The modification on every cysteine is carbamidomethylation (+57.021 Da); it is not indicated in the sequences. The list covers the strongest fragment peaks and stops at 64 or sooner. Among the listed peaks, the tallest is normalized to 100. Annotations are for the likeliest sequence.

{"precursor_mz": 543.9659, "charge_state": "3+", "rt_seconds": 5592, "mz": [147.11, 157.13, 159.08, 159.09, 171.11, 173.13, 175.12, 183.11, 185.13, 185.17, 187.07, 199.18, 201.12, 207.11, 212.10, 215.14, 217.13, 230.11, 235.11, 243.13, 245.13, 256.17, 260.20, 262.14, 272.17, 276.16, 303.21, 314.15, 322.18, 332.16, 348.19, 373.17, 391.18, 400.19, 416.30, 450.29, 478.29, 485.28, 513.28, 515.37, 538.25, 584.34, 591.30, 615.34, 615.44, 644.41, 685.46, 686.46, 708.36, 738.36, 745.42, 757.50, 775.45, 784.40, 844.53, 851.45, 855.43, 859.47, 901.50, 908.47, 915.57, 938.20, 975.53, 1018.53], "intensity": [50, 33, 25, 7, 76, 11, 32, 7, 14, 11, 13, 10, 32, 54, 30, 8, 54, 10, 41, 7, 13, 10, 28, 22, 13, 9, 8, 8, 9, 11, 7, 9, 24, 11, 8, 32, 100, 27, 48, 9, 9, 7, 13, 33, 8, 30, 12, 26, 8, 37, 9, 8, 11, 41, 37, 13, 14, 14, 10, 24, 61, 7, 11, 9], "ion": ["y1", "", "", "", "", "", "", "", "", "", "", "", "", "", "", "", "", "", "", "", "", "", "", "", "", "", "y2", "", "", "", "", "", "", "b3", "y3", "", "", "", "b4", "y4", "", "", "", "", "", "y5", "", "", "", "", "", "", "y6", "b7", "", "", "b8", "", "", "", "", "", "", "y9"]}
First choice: RENIVGDAMEVLRK (99%)
Formula: C68H120N22O22S
Share of listed intensity explained: 17%
Bonds covered: 10 of 13
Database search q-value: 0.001
Taxon: Homo sapiens
Precursor neutral mass: 1628.876 Da

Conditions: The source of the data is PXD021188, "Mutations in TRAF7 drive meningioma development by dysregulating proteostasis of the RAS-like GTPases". The analysed material came from Homo sapiens. Recorded for this sample: material: primary meningeal cells; extract: tryptic digest, total proteome. For digestion, trypsin was used. Instrument of acquisition: Q Exactive HF.